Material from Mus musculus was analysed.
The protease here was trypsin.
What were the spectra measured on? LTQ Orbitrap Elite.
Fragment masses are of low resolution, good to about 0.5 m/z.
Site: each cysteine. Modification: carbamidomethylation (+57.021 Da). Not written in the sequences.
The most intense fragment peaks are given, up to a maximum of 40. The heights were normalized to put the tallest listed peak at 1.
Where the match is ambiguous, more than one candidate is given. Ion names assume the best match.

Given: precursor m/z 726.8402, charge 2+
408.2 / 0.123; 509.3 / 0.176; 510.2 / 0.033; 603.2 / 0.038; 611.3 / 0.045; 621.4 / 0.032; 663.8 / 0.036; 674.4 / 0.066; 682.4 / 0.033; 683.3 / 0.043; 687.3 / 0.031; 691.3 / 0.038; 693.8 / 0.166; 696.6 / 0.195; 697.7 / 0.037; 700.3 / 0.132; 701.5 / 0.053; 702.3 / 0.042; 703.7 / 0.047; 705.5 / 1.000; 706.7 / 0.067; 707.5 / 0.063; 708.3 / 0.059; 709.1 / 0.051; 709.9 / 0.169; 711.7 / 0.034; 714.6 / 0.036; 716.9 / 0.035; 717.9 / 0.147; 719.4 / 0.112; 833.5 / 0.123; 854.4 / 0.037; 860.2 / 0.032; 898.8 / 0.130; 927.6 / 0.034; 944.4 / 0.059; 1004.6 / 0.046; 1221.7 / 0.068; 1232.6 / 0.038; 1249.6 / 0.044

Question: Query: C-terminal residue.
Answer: K, lysine.

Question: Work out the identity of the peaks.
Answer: 408.2 = y4, 509.3 = y5, 719.4 = y7, 833.5 = y8, 1004.6 = y9, 1221.7 = y11, 611.3 = y11 2+, 944.4 = b8, 1249.6 = b11, 603.2 = b5-NH3, 1232.6 = b11-NH3, 717.9 = parent-H2O 2+, 510.2 = y5 M+1

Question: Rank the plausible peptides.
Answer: CAGCK[Carbamyl]NPITGFGK
Reliability: probable
Competing matches: nothing close

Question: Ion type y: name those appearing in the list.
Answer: y4, y5, y7, y8, y9 and y11.

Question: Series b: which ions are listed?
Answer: b8 and b11.

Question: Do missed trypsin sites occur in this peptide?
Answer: None.